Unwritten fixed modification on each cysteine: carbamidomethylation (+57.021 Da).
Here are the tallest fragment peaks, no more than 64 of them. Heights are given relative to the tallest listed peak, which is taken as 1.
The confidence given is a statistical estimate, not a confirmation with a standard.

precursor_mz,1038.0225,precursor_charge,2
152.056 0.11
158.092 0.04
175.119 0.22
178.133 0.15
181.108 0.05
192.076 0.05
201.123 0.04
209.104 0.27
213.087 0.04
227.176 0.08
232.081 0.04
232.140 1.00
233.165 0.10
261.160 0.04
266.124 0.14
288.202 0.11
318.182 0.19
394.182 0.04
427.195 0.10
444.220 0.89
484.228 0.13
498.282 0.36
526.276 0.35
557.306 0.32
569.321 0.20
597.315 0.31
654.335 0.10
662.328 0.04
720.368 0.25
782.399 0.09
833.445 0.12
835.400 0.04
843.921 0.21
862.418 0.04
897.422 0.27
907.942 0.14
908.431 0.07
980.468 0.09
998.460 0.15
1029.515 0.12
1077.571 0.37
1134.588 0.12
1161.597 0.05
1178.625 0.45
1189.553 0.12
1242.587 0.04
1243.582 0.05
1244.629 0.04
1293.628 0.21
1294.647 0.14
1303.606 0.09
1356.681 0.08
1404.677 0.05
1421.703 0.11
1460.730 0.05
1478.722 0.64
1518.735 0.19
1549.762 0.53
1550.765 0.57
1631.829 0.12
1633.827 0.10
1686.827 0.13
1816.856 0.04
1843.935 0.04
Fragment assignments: y1 175.12 | y2 232.14 | y4 444.22 | y5 557.31 | y6 720.37 | y7 833.45 | y9 1077.57 | y10 1178.63 | y12 1421.70 | y13 1478.72 | y14 1549.76 | y15 1686.83 | y15++ 843.92 | y17++ 907.94 | b2 261.16 | b3 318.18 | b5 526.28 | b6 597.32 | b7 654.34 | b8 782.40 | b9 897.42 | b10 998.46 | b12 1242.59 | b14 1518.74 | b15 1631.83 | y1-NH3 158.09 | y4-NH3 427.20 | y10-NH3 1161.60 | y12-NH3 1404.68 | y13-H2O 1460.73 | y15-NH3++ 835.40 | b10-H2O 980.47 | a2 233.17 | a5 498.28 | a6 569.32 | p-NH3++ 1029.52 | int. AH-CO 181.11 | int. AH 209.10 | int. PD 213.09 | int. GAH 266.12 | int. HAGQ 394.18 | b12 isotope 1243.58 | y14 isotope 1550.77
Assignment: LFGAHAGQDTPFLYLPDGR (confidence 0.99)
Modified residues: none
Formula: C96H139N25O27
Error: +1.6 ppm
Explained intensity: 84%
Backbone bonds with an ion: 15 of 18
Order taken from the database: L1-F2, P11-F12, P16-D17

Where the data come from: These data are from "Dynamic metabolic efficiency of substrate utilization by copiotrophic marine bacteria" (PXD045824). Organisms in this study: Alteromonas macleodii and Ruegeria pomeroyi DSS-3. Cleavage enzyme: trypsin. Instrument used: Orbitrap Fusion.